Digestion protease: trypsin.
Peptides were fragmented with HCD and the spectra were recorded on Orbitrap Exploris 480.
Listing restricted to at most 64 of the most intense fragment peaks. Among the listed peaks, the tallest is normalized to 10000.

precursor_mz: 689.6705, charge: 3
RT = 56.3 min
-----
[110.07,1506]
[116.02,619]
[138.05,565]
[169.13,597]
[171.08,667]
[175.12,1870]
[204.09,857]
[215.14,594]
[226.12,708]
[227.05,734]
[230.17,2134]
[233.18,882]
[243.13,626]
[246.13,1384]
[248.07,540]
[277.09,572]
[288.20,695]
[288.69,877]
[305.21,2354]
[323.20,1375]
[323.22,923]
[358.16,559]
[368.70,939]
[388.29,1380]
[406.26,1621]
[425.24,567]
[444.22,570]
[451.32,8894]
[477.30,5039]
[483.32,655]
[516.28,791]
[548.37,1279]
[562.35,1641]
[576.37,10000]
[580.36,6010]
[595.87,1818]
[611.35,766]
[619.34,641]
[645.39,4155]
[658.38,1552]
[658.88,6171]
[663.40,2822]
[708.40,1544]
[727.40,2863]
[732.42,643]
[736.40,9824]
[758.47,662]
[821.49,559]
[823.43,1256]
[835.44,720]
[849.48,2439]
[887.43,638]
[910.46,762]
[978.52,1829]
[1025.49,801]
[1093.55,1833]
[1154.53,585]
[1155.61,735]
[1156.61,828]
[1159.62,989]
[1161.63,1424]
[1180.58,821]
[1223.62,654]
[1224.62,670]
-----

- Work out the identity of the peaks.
  internal-IE-CO (215.14), internal-IE (243.13), internal-SC[Carbamidomethyl] (248.07), internal-M[Oxidation]E (277.09), tag ion (305.21), internal-IEN[Deamidated] (358.16), b1 (406.26), y4^2+ (444.22), y1 (451.32), b2 (477.30), a3 (548.37), y2-H2O (562.35), b3 (576.37), y2 (580.36), y3-CH4SO (663.40), a4 (708.40), y3 (727.40), b4 (736.40), a5 (821.49), y4-CH4SO (823.43), b5 (849.48), y4 (887.43), y5-CH4SO (910.46), b6 (978.52), y6-CH4SO (1025.49), b7 (1093.55), y7-CH4SO (1154.53), b8 (1180.58)

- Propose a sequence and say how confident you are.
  {"[TMTpro]-TAVC[Carbamidomethyl]IEN[Deamidated]SC[Carbamidomethyl]M[Oxidation]EK[TMTpro]": "99%"}

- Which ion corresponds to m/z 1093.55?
  The annotation at m/z 1093.55 is b7, which stands for the first 7 residues (TAVCIEN), charge 1+.

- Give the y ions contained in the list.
  y1, y2, y3 and y4.

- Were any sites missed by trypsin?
  Count: 0.

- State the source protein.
  Periostin (POSTN, Q15063), residues 464 to 475.